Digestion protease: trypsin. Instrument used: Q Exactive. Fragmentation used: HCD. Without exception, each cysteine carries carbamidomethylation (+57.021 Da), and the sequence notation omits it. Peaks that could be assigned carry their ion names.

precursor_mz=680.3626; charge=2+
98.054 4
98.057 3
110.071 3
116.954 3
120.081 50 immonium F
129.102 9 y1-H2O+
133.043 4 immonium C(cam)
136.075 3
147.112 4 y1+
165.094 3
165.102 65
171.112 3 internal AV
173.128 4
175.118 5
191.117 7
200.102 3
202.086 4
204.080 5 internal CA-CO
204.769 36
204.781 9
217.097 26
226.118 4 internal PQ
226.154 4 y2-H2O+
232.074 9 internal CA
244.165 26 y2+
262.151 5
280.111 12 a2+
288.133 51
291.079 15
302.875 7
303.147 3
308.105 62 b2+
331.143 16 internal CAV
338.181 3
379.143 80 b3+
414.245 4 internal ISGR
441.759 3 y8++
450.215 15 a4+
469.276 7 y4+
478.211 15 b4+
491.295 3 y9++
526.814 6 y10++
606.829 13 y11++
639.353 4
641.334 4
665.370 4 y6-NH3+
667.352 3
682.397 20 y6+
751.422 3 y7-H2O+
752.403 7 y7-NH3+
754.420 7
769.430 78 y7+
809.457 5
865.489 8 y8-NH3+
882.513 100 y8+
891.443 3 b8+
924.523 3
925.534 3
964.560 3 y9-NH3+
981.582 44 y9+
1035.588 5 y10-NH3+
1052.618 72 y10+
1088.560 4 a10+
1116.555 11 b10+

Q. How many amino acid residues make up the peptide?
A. Length: 12 residues.

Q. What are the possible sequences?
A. FCAVISGRPQPK
Estimated probability: 99%

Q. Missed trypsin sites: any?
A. No missed cleavages.

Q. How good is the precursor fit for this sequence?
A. Calculation gives m/z 680.3637, hence an error of -1.6 ppm.

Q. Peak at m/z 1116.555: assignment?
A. The identity of the m/z 1116.555 peak is b10+: the first 10 residues (FCAVISGRPQ), charge 1+.